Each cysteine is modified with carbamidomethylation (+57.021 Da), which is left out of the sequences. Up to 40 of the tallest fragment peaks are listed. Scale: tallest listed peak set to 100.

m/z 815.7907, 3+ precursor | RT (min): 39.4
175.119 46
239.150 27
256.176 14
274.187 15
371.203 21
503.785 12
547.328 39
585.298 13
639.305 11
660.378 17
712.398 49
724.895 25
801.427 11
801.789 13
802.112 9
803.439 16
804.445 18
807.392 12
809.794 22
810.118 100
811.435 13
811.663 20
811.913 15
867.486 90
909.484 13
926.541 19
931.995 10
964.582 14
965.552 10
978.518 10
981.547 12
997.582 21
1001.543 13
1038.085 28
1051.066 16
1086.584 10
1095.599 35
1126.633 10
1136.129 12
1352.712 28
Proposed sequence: VRDLVEKPRPEEAPSNLAVIGR - 0.99
Precursor error: +0.1 ppm
Share of listed intensity explained: 78%
Cleavages seen: 14 of 21
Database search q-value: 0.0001
Annotated peaks:
175.119 46 y1
239.150 27 b2-NH3
256.176 14 b2
274.187 15 none
371.203 21 b3
503.785 12 none
547.328 39 b9²⁺
585.298 13 none
639.305 11 none
660.378 17 b11²⁺
712.398 49 b6
724.895 25 b12²⁺
801.427 11 none
801.789 13 none
802.112 9 none
803.439 16 y15²⁺
804.445 18 none
807.392 12 none
809.794 22 precursor-H2O³⁺
810.118 100 precursor-NH3³⁺
811.435 13 none
811.663 20 none
811.913 15 none
867.486 90 y16²⁺
909.484 13 b16²⁺
926.541 19 y9
931.995 10 y17²⁺
964.582 14 none
965.552 10 none
978.518 10 none
981.547 12 y18²⁺
997.582 21 y10
1001.543 13 b18²⁺
1038.085 28 y19²⁺
1051.066 16 b19²⁺
1086.584 10 y20-H2O²⁺
1095.599 35 y20²⁺
1126.633 10 y11
1136.129 12 b21²⁺
1352.712 28 y13

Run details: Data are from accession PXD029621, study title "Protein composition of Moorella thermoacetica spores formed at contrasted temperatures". This sample is of Moorella thermoacetica ATCC 39073 origin. Conditions of this sample: strain: ATCC 39073; material: spores; treatment: sporulation at 55 °C; medium: meat liver agar; extract: total spore protein extract. Digestion enzyme: trypsin. Instrument = Exactive Plus; fragmentation = HCD.